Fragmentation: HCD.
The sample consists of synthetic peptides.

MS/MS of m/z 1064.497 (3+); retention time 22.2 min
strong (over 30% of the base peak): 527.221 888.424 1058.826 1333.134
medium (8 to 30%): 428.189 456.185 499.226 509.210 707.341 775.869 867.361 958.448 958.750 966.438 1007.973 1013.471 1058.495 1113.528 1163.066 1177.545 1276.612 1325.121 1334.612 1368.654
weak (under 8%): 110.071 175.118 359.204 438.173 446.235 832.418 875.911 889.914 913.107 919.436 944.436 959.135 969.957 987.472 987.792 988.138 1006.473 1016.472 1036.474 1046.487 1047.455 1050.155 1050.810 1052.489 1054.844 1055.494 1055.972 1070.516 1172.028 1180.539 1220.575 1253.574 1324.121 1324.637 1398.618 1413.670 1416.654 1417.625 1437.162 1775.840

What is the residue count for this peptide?
It contains 31 residues.

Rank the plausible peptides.
SGSSHAPQDVSLSYPQHHVGNSSPTSTSPSR
P(correct): 99%

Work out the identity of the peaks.
y1 175.12
y3 359.20
y4 446.24
y8 832.42
y9 919.44
y10 1006.47
y12 1177.55
y13 1276.61
y14 1413.67
y14 2+ 707.34
y15 2+ 775.87
y17 1775.84
y17 2+ 888.42
y18 2+ 969.96
y19 2+ 1013.47
y21 2+ 1113.53
y22 2+ 1163.07
y23 2+ 1220.58
y25 2+ 1333.13
y26 2+ 1368.65
y28 3+ 987.47
y29 3+ 1016.47
b5 456.19
b6 527.22
b9 867.36
b10 966.44
b13 1253.57
b14 1416.65
b17 2+ 889.91
b18 2+ 958.45
b19 2+ 1007.97
b20 2+ 1036.47
b23 2+ 1180.54
y25-H2O 2+ 1324.12
b5-H2O 438.17
b6-H2O 509.21
b14-H2O 1398.62
b23-NH3 2+ 1172.03
a5 428.19
a6 499.23
prec-H2O 3+ 1058.50
prec-NH3 3+ 1058.83
imm. H 110.07